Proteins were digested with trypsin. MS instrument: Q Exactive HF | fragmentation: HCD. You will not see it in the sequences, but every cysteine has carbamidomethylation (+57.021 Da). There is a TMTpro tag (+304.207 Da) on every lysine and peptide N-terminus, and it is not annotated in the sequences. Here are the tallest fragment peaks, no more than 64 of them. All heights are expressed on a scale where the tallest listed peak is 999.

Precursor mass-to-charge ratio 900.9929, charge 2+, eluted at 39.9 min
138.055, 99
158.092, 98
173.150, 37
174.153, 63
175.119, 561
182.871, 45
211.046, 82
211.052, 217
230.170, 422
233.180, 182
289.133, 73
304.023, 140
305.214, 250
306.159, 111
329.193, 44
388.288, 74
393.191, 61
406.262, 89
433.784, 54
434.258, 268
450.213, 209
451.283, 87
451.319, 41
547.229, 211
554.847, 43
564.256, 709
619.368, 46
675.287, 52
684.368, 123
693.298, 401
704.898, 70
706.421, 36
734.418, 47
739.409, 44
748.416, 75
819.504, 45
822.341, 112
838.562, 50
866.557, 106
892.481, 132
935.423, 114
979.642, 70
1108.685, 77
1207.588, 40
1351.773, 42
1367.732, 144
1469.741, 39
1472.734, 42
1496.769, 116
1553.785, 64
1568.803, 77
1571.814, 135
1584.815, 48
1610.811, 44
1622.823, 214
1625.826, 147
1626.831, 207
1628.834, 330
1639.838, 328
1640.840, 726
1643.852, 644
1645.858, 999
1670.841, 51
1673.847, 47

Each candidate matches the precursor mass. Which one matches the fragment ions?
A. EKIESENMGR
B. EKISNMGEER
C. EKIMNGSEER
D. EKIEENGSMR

(D)
Series b and y, matched ions: 10 for A, 8 for B, 9 for C and 18 for D.

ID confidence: 99%
Peak assignments: 158.092 is y1-17; 175.119 is y1; 289.133 is y2-17; 305.214 is tag ion; 306.159 is y2; 393.191 is y3; 406.262 is a1; 434.258 is b1; 450.213 is y4; 547.229 is y5-17; 564.256 is y5; 619.368 is b5(2+); 675.287 is y6-18; 684.368 is y9(2+); 693.298 is y6; 704.898 is b7(2+); 739.409 is b8-18(2+); 748.416 is b8(2+); 822.341 is y7; 838.562 is a2; 866.557 is b2; 892.481 is parent-17(2+); 935.423 is y8; 979.642 is b3; 1108.685 is b4; 1351.773 is b6; 1367.732 is y9